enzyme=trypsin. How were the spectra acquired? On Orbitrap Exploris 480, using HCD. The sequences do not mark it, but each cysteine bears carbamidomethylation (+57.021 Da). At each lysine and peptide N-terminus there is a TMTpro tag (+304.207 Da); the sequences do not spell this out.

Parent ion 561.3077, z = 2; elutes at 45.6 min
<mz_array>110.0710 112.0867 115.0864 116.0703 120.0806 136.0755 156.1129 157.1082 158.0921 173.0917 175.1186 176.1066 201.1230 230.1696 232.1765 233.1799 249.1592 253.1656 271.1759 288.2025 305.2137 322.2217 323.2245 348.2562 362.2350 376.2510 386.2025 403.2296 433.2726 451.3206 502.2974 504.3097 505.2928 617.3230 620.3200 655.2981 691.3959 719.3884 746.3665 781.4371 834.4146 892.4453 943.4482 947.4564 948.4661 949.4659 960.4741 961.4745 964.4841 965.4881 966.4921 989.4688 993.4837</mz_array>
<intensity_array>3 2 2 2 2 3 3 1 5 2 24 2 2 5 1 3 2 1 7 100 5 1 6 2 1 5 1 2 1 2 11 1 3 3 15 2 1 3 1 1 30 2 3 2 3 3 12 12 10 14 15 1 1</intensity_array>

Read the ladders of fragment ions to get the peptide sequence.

A precursor at m/z 561.3077 with charge 2+ means a neutral mass of 1120.601 Da.

For the y series, read from the C-terminus and start from water plus a proton (19.018):
y1 175.1186: +156.1008 = R
y2 288.2025: +113.0839 = L/I
y3 403.2296: +115.0271 = D
y4 502.2974: +99.0678 = V
y5 617.3230: +115.0256 = D
y6 746.3665: +129.0435 = E
Difference between MH+ and the last y ion: 375.24 = A with the terminal +304.21

For the b series, read from the N-terminus and start from a proton (1.007):
b1 376.2510: +375.2437 = A with the terminal +304.21
b2 505.2928: +129.0418 = E
b3 620.3200: +115.0272 = D
b4 719.3884: +99.0684 = V
b5 834.4146: +115.0262 = D
Difference between MH+ less water and the last b ion: 269.18 = a mass that would fit L/I + R

The match is AEDVDLR (calculated mass 1120.605 Da). The mass differences alone cannot distinguish L from I.

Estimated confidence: 0.99
Ions assigned: Imm-R-NH3 (112.0867), y1-H2O (157.1082), y1-NH3 (158.0921), y1 (175.1186), y2-NH3 (271.1759), y2 (288.2025), tag ion (305.2137), a1 (348.2562), b1 (376.2510), y3-NH3 (386.2025), y3 (403.2296), y4 (502.2974), b2 (505.2928), y5 (617.3230), b3 (620.3200), a4 (691.3959), b4 (719.3884), y6 (746.3665), b5 (834.4146)